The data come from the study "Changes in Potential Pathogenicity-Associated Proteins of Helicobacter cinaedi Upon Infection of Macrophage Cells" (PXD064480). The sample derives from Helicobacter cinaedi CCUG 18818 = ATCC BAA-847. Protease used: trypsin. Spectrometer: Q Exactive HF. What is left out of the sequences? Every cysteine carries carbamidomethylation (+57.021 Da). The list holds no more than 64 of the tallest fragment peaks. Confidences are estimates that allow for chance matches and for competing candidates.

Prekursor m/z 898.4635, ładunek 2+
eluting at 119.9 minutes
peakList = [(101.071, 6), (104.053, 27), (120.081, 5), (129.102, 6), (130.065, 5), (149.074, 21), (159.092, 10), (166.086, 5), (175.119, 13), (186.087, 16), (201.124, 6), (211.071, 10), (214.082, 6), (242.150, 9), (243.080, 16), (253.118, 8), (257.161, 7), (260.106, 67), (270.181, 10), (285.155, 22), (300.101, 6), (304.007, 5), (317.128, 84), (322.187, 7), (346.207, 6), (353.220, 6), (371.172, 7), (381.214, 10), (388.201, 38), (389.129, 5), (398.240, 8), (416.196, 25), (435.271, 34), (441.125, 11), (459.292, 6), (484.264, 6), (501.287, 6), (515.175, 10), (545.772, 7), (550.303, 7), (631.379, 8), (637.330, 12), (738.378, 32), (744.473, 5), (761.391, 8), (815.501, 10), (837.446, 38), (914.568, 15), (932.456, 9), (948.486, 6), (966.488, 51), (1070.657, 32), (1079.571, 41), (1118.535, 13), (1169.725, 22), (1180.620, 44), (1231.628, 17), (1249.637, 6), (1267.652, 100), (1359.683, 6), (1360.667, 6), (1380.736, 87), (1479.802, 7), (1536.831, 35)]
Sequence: MQGVLSTLEVTSDIFR
Confidence: very strong, 99%
Monoisotopic mass: 1794.9186 Da
Matched intensity: 73%
Backbone bonds with an ion: 14 of 15
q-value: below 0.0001
Stretches of unproven order: M1-Q2
Peak annotations:
ion	m/z
imm. Q	101.071
imm. M	104.053
imm. F	120.081
y(1)	175.119
int(QG)	186.087
int(LS)	201.124
b(2)-17	243.080
b(2)	260.106
int(GVL)	270.181
int(QGV)	285.155
b(3)-17	300.101
b(3)	317.128
y(2)	322.187
a(4)	388.201
int(QGVL)	398.240
b(4)	416.196
y(3)	435.271
y(4)	550.303
y(5)	637.330
y(6)	738.378
y(7)	837.446
y(8)-18	948.486
y(8)	966.488
y(9)	1079.571
y(10)	1180.620
y(11)-18	1249.637
y(11)	1267.652
y(12)	1380.736
y(13)	1479.802
y(14)	1536.831